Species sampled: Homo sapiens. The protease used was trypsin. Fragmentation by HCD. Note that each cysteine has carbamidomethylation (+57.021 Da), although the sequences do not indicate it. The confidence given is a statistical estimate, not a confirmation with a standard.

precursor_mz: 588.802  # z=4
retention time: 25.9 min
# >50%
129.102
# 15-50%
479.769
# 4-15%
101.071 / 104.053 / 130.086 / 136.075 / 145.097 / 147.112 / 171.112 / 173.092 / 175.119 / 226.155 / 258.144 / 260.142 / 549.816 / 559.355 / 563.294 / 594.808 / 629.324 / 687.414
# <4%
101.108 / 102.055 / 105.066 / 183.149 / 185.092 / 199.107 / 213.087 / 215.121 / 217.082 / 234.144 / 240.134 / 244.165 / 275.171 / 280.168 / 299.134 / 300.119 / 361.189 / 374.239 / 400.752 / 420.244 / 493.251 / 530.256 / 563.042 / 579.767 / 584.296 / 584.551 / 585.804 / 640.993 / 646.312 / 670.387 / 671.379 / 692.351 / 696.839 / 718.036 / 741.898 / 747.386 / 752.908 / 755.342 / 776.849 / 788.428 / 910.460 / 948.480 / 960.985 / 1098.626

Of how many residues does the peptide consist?
Residues: 21.

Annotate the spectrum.
y1 +K = 147.112, y2 +Q = 275.171, y3 +V = 374.239, y5 +GK = 559.355, y6 +Q = 687.414, y7²⁺ +L = 400.752, y10 +PSN = 1098.626, y10²⁺ = 549.816, y12²⁺ +KD = 671.379, y13²⁺ +Y = 752.908, y14²⁺ +A = 788.428, y16²⁺ +DE = 910.460, y17²⁺ +T = 960.985, y17³⁺ = 640.993, b2 +MK = 260.142, b3 +T = 361.189, b14²⁺ = 776.849, y1-H2O = 129.102, y1-NH3 = 130.086, y2-NH3 = 258.144, y6-NH3 = 670.387, precursor-H2O⁴⁺ = 584.296, PSN internal = 299.134, DPS internal = 300.119, Q immonium = 101.071, K immonium = 101.108, E immonium = 102.055, M immonium = 104.053, Y immonium = 136.075, precursor-H2O⁴⁺ 13C = 584.551

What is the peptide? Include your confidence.
1) MKTATDEAYKDPSNLQGKVQK | 99%

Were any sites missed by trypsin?
Missed after K2, K10 and K18; count 3.

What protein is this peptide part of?
Spectrin alpha chain, non-erythrocytic 1 (SPTAN1, Q13813), residues 593 to 613.

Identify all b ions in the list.
b2, b3 and b14.

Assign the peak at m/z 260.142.
Peak m/z 260.142 -> b2: the first 2 residues (MK), charge 1+.